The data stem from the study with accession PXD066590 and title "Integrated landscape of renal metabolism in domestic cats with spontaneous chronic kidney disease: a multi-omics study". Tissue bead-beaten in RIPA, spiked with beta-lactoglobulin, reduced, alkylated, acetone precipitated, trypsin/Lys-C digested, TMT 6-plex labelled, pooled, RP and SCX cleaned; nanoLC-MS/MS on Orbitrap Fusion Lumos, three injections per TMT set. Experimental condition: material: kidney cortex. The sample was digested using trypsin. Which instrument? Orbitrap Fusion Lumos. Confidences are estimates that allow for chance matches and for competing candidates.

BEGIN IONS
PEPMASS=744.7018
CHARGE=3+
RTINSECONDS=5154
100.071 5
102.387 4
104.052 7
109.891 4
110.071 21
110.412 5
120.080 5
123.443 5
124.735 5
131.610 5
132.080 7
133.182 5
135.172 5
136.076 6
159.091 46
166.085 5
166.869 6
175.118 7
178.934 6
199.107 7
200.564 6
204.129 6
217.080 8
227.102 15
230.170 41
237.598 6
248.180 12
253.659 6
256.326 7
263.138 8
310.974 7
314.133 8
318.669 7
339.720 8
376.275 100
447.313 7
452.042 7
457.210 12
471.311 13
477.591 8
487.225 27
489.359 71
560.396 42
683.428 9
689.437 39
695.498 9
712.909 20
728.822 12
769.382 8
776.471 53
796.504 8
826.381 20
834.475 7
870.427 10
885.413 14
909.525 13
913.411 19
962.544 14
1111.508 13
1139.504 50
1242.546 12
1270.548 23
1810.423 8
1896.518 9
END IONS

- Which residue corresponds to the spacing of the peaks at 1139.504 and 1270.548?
  The gap is 131.044, which matches methionine (M), residue mass 131.040.

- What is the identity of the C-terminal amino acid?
  That is lysine (K).

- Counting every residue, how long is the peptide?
  It has 18 residues.

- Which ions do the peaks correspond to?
  Imm-M (104.052), Imm-W (159.091), internal-PE-CO (199.107), internal-SE (217.080), internal-PE (227.102), tag ion (230.170), internal-SPE (314.133), y(1) (376.275), b(9)^2 (457.210), b(4) (487.225), y(2) (489.359), y(3) (560.396), y(4) (689.437), b(13)^2 (728.822), y(5) (776.471), b(8) (826.381), a(9) (885.413), b(9) (913.411), y(6) (962.544), a(11) (1111.508), b(11) (1139.504), a(12) (1242.546), b(12) (1270.548)

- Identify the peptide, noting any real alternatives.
  - DNTRPGANSPEMWSEAIK[TMT6plex] (high, 99%)